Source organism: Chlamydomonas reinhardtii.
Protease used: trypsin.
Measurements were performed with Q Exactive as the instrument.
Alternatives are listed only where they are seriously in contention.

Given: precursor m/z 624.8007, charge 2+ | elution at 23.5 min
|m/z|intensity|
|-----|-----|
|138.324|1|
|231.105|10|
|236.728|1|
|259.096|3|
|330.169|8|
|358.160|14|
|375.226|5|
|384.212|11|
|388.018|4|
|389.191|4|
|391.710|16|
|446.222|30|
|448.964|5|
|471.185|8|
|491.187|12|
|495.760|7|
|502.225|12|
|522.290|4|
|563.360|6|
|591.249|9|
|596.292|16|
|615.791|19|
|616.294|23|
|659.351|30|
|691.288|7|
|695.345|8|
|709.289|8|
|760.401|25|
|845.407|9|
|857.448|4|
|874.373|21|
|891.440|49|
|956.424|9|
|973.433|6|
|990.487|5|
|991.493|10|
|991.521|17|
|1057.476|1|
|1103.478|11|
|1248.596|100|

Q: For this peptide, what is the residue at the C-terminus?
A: Residue: lysine (K).

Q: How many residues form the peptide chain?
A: It contains 10 residues.

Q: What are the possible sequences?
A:
* EEVMTHFVEK: 99%

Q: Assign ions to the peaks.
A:
y3 +VEK 375.226
y4 +F 522.290
y5 +H 659.351
y6 +T 760.401
y7 +M 891.440
y7^2+ 446.222
y8^2+ +V 495.760
b2 +EE 259.096
b3 +V 358.160
b7 874.373
b8 +V 973.433
b4-18 471.185
b6-18 709.289
a3 330.169
parent-18^2+ 615.791
parent-17^2+ 616.294
parent 1248.596

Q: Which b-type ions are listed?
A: b2, b3, b7 and b8.